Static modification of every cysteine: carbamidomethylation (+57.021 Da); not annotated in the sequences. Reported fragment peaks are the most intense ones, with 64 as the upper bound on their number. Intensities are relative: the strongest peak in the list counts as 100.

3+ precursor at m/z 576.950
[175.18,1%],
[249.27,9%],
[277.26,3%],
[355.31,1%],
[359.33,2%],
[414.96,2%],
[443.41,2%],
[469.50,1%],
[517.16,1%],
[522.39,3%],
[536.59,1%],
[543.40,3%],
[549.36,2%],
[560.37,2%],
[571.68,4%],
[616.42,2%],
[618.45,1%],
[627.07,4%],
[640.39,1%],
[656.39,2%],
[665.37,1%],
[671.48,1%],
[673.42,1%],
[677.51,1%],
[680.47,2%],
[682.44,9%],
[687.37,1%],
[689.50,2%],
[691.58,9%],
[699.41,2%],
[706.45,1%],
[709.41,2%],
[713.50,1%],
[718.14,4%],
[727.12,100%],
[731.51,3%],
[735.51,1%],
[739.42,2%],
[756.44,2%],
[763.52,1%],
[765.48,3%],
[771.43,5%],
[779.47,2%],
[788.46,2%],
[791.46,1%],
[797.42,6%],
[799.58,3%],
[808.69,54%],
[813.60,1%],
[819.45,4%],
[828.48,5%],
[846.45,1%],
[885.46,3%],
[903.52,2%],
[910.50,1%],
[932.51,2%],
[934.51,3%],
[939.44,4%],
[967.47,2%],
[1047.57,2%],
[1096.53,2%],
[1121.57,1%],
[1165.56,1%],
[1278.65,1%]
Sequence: LYAEREGIDCYALR - secure
Mods: only the fixed ones | Elemental formula: C75H117N21O24S | Matched intensity: 70% | Cleavages seen: 10 of 13 | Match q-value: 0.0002 | Measured neutral mass: 1727.828 Da
Peak annotations:
522.39: y4
682.44: y5
797.42: y6
910.50: y7
967.47: y8
1096.53: y9
627.07: y10^2
691.58: y11^2
727.12: y12^2
808.69: y13^2
277.26: b2
819.45: b7
932.51: b8
1047.57: b9
779.47: y6-H2O
799.58: y13-H2O^2
249.27: a2

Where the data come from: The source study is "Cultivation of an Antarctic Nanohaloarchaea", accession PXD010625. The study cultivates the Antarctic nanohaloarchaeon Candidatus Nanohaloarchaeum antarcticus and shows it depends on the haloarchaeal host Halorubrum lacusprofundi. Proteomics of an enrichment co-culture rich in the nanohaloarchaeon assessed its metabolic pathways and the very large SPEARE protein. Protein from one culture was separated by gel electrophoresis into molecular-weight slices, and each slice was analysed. Protease for the digest: trypsin. The data come from Orbitrap Fusion Lumos. Fragments were measured at unit resolution, so match them within 0.5 m/z.